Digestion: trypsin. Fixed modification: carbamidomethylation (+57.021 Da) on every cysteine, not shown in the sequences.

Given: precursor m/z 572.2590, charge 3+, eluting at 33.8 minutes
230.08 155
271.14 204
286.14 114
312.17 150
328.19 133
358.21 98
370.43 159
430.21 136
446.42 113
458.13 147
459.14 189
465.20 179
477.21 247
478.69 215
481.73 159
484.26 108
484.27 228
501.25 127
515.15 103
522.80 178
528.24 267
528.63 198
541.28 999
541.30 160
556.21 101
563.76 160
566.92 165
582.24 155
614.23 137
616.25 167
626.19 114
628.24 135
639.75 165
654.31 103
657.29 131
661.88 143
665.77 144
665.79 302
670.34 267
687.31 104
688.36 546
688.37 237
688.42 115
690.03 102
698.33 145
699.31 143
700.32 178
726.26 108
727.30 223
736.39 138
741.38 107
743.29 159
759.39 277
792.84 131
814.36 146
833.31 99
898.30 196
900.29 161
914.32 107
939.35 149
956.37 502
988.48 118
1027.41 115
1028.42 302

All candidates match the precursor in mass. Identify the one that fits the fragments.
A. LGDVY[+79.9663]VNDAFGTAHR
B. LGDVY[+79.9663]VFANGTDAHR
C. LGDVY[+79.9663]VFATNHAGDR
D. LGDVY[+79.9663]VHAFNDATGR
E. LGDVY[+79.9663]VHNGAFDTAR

Option A. Matched b and y ions: 12 for A, 5 for B, 5 for C, 5 for D and 5 for E.

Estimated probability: 0.99
Matched peaks: {"541.28": "y5", "688.36": "y6", "956.37": "b8", "665.79": "y11^2+", "759.39": "y7", "670.34": "y6-H2O", "727.30": "b6", "271.14": "y5^2+", "939.35": "b8-NH3", "458.13": "int(DVY[+79.9663])", "699.31": "a6", "628.24": "b5", "792.84": "y14-NH3^2+", "988.48": "y9", "1027.41": "b9", "286.14": "b3", "484.26": "y4", "741.38": "y7-H2O", "515.15": "int(GDVY[+79.9663])", "556.21": "int(VY[+79.9663]VN)"}